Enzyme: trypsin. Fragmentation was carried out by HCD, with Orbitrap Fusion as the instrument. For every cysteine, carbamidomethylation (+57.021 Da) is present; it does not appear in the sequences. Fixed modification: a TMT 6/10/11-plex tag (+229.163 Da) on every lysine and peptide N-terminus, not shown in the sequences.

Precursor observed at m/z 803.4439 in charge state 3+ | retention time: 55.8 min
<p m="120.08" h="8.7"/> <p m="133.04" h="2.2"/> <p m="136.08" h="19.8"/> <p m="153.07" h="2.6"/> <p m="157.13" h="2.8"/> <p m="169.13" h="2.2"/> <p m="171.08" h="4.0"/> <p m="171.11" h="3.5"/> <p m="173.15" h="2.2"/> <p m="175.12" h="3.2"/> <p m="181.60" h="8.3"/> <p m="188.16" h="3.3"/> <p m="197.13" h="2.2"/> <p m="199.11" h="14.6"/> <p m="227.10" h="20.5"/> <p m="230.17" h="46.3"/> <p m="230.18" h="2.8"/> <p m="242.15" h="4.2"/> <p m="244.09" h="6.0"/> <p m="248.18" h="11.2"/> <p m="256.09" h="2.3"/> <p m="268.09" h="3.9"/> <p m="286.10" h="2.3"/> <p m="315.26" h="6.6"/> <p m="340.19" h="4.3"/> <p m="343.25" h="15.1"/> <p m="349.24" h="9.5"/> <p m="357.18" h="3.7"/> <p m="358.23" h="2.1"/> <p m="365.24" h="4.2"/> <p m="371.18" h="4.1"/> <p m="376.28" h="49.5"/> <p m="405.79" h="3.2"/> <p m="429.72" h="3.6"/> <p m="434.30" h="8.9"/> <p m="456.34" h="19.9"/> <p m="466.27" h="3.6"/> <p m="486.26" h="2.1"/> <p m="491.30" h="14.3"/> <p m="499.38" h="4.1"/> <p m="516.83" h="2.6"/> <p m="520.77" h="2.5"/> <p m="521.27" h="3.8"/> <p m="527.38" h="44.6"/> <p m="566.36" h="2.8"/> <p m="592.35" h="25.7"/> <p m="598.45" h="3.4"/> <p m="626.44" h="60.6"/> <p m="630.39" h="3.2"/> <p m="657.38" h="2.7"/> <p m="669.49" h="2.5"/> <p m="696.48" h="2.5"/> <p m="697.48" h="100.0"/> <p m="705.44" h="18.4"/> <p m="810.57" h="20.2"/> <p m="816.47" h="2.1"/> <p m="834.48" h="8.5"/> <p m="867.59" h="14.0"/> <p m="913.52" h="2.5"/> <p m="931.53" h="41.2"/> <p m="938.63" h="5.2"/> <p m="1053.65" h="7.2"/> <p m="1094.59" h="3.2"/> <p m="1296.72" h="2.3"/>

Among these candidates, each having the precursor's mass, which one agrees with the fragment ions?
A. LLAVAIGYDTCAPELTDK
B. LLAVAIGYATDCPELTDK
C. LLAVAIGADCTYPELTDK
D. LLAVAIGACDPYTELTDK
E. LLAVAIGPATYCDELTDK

C, which is LLAVAIGADCTYPELTDK. Matches among the b and y ions: 14 for A, 14 for B, 17 for C, 13 for D and 12 for E.

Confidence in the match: near certain, 99%
Peak annotations: 376.28 y1, 491.30 y2, 592.35 y3, 705.44 y4, 834.48 y5, 931.53 y6, 466.27 y6++, 1094.59 y7, 343.25 b1, 456.34 b2, 527.38 b3, 626.44 b4, 697.48 b5, 810.57 b6, 867.59 b7, 938.63 b8, 1053.65 b9, 816.47 y5-H2O, 913.52 y6-H2O, 1296.72 b11-H2O, 315.26 a1, 499.38 a3, 598.45 a4, 669.49 a5, 171.11 int AV, 199.11 int PE-CO, 227.10 int PE, 242.15 int AVA, 244.09 int GAD, 340.19 int PEL, 357.18 int IGAD, 133.04 Imm-C(cam), 136.08 Imm-Y, 230.17 whole tag